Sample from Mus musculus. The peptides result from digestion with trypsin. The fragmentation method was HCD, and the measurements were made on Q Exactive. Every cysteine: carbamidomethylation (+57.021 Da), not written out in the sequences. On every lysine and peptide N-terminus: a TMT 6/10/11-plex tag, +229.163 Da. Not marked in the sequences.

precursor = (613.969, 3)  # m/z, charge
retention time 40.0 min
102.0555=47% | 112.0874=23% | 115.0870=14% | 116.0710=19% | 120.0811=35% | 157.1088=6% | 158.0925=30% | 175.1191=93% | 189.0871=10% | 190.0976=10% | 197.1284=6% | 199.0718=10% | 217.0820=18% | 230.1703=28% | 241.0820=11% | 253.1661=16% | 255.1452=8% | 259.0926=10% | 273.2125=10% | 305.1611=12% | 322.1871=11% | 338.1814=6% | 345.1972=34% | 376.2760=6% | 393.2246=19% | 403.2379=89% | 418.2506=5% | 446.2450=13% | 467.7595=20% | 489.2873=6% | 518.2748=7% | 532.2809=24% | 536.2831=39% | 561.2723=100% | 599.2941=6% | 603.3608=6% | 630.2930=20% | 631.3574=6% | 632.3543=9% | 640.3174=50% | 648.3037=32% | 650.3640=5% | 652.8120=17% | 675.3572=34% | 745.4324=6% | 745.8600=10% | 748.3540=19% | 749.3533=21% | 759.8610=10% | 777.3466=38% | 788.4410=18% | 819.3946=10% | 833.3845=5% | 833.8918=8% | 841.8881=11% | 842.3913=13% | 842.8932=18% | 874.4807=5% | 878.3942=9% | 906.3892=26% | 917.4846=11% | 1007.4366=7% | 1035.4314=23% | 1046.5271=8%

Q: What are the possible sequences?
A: DTDSEEEIRE[Methyl]AFR - 0.90

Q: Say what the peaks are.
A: 175.1191 -> y1; 322.1871 -> y2; 393.2246 -> y3; 536.2831 -> y4; 403.2379 -> y6++; 467.7595 -> y7++; 532.2809 -> y8++; 640.3174 -> y10++; 748.3540 -> y12++; 345.1972 -> b1; 446.2450 -> b2; 561.2723 -> b3; 648.3037 -> b4; 777.3466 -> b5; 906.3892 -> b6; 1035.4314 -> b7; 652.8120 -> b9++; 759.8610 -> b11++; 157.1088 -> y1-H2O; 158.0925 -> y1-NH3; 305.1611 -> y2-NH3; 518.2748 -> y4-H2O; 675.3572 -> y5-NH3; 338.1814 -> y5-NH3++; 788.4410 -> y6-NH3; 917.4846 -> y7-NH3; 1046.5271 -> y8-NH3; 630.2930 -> b4-H2O; 418.2506 -> a2; 749.3533 -> a5; 878.3942 -> a6; 1007.4366 -> a7; 189.0871 -> internal-TD-CO; 199.0718 -> internal-TD-H2O; 217.0820 -> internal-TD; 241.0820 -> internal-EE-H2O; 259.0926 -> internal-EE; 102.0555 -> E immonium; 112.0874 -> R-NH3 immonium; 120.0811 -> F immonium; 230.1703 -> whole tag

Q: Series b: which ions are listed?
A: b1, b2, b3, b4, b5, b6, b7, b9 and b11.

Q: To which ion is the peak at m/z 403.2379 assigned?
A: m/z 403.2379 = y6++; the last 6 residues (IREAFR), charge 2+.